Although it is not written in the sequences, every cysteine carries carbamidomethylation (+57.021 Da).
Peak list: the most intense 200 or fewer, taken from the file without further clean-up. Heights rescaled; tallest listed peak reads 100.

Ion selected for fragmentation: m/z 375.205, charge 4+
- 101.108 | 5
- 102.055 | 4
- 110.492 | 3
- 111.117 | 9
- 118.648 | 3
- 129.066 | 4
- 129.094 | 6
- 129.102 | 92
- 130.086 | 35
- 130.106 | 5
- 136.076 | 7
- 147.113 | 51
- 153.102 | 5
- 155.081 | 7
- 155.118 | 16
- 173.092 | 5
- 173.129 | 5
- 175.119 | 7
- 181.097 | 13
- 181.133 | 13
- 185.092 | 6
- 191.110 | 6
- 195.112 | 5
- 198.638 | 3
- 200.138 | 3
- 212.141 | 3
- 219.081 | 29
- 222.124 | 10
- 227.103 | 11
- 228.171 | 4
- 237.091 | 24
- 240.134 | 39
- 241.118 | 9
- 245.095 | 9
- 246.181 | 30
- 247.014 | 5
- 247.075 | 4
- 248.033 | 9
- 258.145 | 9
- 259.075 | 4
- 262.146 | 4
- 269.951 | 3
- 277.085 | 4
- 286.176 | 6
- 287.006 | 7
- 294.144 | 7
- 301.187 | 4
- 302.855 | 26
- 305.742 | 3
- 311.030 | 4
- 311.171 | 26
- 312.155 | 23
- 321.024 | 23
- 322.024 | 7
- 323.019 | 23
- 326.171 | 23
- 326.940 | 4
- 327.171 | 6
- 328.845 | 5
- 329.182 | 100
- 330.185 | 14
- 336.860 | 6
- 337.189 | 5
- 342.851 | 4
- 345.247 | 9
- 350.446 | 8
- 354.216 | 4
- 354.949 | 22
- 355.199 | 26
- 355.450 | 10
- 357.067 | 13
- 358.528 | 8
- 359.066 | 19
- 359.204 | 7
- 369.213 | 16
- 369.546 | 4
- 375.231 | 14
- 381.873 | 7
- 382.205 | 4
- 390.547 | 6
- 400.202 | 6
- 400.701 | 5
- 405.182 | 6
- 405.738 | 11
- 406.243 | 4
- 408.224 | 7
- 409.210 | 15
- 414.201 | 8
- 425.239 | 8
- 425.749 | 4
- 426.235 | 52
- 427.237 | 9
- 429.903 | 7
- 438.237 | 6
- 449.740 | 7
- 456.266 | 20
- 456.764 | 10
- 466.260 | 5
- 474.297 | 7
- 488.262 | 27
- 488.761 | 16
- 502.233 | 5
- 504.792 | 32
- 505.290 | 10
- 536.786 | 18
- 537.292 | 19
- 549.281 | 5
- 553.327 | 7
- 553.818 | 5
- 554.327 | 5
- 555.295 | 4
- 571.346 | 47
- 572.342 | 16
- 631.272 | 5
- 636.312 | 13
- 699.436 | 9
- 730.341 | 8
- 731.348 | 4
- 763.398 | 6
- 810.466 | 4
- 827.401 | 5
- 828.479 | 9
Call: KEAPPM(ox)EKPEVVK
Match probability: 0.99
Mods: oxidation on M6
Calculated mass: 1496.7909 Da
Matched intensity: 62%
Backbone bonds with an ion: 11 of 12
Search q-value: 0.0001
Measured neutral mass: 1496.791 Da
Interpreted peaks:
101.11 a1
102.06 imm E
129.10 y1-18
130.09 y1-17
130.11 y1-18 isotope
147.11 y1
173.13 y3^2
195.11 int PP
227.10 int PE
228.17 y2-18
240.13 b2-18
241.12 b2-17
245.10 int PM(ox)
246.18 y2
258.15 b2
259.08 int M(ox)E-18
262.15 b5^2
277.09 int M(ox)E
286.18 y5^2
301.19 a3
311.17 b3-18
312.16 b3-17
326.17 int PEV
327.17 int PEV isotope
329.18 b3
330.19 b3 isotope
337.19 int EKP-18
345.25 y3
355.20 int EKP
359.20 precursor-64^4
390.55 y10^3
405.18 int M(ox)EK
405.74 y7-18^2
406.24 y7-18^2 isotope
408.22 b4-18
409.21 b4-17
425.24 int PEVV
426.24 b4
427.24 b4 isotope
456.27 y8-64^2
456.76 y8-64^2 isotope
474.30 y4
488.26 y8^2
488.76 y8^2 isotope
502.23 int PM(ox)EK
504.79 y9-64^2
505.29 y9-64^2 isotope
536.79 y9^2
537.29 y9^2 isotope
553.33 y5-18
554.33 y5-18 isotope
571.35 y5
699.44 y6
810.47 y7-18
828.48 y7

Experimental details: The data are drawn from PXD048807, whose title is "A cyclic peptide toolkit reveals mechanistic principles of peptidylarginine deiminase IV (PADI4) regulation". The sample derives from Mus musculus. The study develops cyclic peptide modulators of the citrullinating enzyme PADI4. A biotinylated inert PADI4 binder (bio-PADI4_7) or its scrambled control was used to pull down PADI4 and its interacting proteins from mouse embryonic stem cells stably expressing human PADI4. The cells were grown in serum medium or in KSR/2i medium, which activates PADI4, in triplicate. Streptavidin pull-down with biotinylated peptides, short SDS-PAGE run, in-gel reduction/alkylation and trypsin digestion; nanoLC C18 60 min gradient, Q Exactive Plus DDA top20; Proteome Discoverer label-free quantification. The enzyme used for digestion was trypsin. Fragmentation method: HCD.